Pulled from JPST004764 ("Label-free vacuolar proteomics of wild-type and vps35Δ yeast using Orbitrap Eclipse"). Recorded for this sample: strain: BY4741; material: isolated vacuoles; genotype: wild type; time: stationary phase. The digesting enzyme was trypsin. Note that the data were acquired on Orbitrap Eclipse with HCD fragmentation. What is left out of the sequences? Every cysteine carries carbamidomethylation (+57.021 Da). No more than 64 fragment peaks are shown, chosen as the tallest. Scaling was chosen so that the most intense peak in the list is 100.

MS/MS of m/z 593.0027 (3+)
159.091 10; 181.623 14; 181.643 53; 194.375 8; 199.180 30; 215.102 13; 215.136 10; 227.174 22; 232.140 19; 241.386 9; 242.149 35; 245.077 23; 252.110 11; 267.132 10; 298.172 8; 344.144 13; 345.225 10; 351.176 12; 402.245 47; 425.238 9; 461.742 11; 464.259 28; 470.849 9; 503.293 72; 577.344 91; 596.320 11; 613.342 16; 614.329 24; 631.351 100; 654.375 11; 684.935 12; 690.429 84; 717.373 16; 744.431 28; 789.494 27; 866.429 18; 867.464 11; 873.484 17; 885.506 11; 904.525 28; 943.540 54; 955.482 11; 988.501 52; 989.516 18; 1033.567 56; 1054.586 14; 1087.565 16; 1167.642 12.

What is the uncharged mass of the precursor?
1775.986 Da = 3 × (m/z − 1.00728).

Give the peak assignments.
y2 +GR (232.140), y3 +I (345.225), y4 +G (402.245), y5 +T (503.293), y6 +Q (631.351), y7 +I (744.431), y8 +E (873.484), y9 +D (988.501), y10 +V (1087.565), b2 +HN (252.110), b3 +V (351.176), b4 +L (464.259), b5 +L (577.344), b6 +I (690.429), b7 +V (789.494), b8 +D (904.525), b9 +E (1033.567), y6-H2O (613.342), y6-NH3 (614.329), internal-LL-CO (199.180), internal-VD (215.102), internal-LL (227.174), internal-IQ (242.149), internal-DE (245.077), internal-VDE (344.144)

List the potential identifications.
* HNVLLIVDEIQTGIGR [0.99]

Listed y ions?
y2, y3, y4, y5, y6, y7, y8, y9 and y10.